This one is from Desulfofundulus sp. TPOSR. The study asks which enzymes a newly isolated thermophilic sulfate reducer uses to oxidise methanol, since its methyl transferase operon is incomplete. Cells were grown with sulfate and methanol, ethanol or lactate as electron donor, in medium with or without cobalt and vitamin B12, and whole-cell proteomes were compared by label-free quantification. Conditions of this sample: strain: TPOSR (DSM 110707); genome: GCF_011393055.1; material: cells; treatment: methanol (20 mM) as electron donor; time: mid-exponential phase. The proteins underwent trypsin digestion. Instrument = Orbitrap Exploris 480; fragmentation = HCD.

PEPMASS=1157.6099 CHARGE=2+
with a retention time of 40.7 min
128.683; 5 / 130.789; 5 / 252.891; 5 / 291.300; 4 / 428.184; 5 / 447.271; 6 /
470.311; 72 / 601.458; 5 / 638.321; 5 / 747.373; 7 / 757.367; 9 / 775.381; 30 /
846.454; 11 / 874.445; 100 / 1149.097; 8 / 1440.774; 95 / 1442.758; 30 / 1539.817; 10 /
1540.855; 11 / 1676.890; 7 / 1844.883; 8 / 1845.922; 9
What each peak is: 470.311 is y4, 1440.774 is y13, 1539.817 is y14, 1676.890 is y15, 428.184 is b4, 638.321 is b6, 775.381 is b7, 874.445 is b8, 1844.883 is b17, 757.367 is b7-H2O, 846.454 is a8, 1149.097 is precursor-NH3++, 447.271 is PLHV internal
Call: SPENPLHVPPWTGFIGDPVVR, very likely
Formula: C108H160N28O29; Calculated monoisotopic mass: 2313.1906 Da; Matched intensity: 82%; Bond coverage: 5 of 20; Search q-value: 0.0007; Neutral mass: 2313.205 Da; Termini: one end was not made by the enzyme; Order taken from the database: S1-N4, P5-L6, P9-D17, P18-R21